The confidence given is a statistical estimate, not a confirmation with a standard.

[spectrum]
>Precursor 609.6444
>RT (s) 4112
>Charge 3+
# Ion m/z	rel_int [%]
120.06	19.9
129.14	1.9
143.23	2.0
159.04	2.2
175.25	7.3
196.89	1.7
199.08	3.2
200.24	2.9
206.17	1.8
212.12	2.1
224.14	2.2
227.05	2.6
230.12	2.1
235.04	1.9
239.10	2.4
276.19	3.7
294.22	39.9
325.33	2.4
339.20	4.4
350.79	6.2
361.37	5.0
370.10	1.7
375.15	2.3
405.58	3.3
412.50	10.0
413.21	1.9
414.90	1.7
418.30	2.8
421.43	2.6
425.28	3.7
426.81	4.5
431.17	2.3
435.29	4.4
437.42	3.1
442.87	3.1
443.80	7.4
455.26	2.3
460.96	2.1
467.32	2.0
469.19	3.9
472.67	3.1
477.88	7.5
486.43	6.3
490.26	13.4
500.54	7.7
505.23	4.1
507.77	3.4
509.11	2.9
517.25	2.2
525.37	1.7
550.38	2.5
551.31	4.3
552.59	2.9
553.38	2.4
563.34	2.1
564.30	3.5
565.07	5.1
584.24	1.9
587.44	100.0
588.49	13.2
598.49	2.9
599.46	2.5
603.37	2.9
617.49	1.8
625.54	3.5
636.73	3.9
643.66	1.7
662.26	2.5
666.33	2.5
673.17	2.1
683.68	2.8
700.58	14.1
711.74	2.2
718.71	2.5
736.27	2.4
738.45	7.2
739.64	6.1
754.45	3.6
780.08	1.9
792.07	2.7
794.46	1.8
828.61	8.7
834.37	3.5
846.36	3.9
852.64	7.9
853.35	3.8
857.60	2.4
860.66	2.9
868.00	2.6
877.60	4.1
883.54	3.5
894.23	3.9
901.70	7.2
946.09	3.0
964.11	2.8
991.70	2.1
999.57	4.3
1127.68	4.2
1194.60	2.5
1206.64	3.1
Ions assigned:
120.06: imm. F
175.25: y1
294.22: y5++
361.37: y3
437.42: b3
490.26: y4
587.44: y5
588.49: y5 isotope
625.54: b5
700.58: y6
828.61: y7
852.64: b7
857.60: y14++
1127.68: b9
Best match: LWHTSNLFQIPEGER (confidence 0.99)
Elemental formula: C83H123N23O24; Mass error: +0.1 ppm; Matched intensity: 46%; Taxon: Methylorubrum extorquens; Order not shown by the fragments: W2-H3, T4-S5, N6-L7, G13-E14

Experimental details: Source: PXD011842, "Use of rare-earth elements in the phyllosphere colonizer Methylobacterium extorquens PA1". Material from Methylorubrum extorquens PA1 was analysed. The sample: strain: PA1; material: bacterial cells. The digest was prepared with trypsin. Instrument = Orbitrap Fusion; fragmentation = HCD. Fragment m/z values are accurate only to about 0.5.